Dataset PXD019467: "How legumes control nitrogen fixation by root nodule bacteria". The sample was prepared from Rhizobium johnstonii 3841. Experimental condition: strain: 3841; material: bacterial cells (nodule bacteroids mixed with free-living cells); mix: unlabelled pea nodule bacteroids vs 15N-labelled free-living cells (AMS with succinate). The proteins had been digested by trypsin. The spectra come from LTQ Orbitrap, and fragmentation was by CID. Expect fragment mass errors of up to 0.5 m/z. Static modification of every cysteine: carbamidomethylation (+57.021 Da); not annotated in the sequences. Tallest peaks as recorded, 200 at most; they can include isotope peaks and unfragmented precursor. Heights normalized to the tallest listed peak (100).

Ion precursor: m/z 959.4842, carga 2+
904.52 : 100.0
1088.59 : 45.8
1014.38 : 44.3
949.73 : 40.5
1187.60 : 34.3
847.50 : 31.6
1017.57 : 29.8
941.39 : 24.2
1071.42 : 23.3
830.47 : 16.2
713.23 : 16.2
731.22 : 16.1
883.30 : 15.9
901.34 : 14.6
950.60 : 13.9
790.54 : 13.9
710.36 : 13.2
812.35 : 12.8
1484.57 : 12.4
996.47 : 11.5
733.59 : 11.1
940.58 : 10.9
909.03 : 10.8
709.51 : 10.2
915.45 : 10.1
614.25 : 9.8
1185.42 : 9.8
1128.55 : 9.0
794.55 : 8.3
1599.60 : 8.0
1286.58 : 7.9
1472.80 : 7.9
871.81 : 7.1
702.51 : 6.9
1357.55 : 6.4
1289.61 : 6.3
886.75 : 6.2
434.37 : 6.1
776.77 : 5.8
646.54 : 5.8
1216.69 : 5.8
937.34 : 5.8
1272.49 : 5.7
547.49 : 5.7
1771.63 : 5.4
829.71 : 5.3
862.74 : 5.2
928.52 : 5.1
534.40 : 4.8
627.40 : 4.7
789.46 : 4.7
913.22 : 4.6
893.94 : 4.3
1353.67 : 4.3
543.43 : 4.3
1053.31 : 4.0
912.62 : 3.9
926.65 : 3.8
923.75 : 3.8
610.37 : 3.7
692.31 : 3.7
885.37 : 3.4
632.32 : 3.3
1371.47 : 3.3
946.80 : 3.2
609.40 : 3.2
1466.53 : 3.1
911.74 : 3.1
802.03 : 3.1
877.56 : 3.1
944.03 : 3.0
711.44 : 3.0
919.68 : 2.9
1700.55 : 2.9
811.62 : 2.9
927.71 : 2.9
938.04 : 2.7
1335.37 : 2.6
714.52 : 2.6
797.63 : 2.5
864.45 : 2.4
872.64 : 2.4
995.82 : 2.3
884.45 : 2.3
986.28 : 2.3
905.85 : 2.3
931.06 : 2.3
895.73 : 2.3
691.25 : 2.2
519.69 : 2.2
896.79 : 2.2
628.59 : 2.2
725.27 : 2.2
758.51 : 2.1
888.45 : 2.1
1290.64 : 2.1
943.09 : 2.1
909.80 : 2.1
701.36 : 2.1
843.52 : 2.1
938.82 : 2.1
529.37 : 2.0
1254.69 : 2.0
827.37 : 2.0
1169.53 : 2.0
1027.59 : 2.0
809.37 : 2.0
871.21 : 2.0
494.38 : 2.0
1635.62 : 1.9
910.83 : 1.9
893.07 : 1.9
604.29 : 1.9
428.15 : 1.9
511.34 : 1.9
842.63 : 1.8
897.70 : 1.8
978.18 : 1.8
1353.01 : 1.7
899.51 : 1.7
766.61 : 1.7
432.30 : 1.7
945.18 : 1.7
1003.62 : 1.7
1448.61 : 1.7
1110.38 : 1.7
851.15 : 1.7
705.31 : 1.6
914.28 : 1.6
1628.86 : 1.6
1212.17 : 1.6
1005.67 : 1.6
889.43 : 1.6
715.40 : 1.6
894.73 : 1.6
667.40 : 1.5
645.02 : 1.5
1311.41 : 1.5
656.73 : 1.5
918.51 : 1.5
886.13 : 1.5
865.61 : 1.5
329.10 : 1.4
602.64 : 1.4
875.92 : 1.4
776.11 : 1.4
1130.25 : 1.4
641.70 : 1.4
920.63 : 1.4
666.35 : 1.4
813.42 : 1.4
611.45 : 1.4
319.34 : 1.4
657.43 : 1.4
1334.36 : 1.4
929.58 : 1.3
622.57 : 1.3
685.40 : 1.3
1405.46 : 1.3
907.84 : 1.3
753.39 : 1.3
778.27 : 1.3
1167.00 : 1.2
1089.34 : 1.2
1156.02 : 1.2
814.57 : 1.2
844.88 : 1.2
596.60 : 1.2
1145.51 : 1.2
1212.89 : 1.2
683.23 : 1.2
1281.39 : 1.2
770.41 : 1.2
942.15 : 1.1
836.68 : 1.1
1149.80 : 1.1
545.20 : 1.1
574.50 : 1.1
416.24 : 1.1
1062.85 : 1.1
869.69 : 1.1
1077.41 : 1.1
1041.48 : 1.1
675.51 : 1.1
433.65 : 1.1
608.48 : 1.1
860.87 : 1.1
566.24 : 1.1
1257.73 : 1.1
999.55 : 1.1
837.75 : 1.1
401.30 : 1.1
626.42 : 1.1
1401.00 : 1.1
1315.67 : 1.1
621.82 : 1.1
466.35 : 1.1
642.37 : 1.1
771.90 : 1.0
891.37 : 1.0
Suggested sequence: ECGVDAVVAIGGGSVLDTAK (99%)
Mods: only the fixed ones
Molecular formula: C80H136N22O30S
Calculated mass: 1916.9513 Da
Precursor error: +1.3 ppm
Neutral mass: 1916.954 Da
Residues the ladder does not order: E1-V4, D5-A6, T18-K20
Explained peaks: 434.37 y4, 529.37 y5-H2O, 547.49 y5, 614.25 b6-H2O, 632.32 b6, 646.54 y6, 713.23 b7-H2O, 731.22 b7, 733.59 y7, 790.54 y8, 812.35 b8-H2O, 813.42 b8-H2O isotope, 830.47 b8, 847.50 y9, 883.30 b9-H2O, 884.45 b9-H2O isotope, 901.34 b9, 904.52 y10, 996.47 b10-H2O, 1014.38 b10, 1017.57 y11, 1071.42 b11, 1088.59 y12, 1128.55 b12, 1185.42 b13, 1187.60 y13, 1254.69 b14-H2O, 1272.49 b14, 1286.58 y14, 1353.67 b15-H2O, 1472.80 y16, 1484.57 b16, 1599.60 b17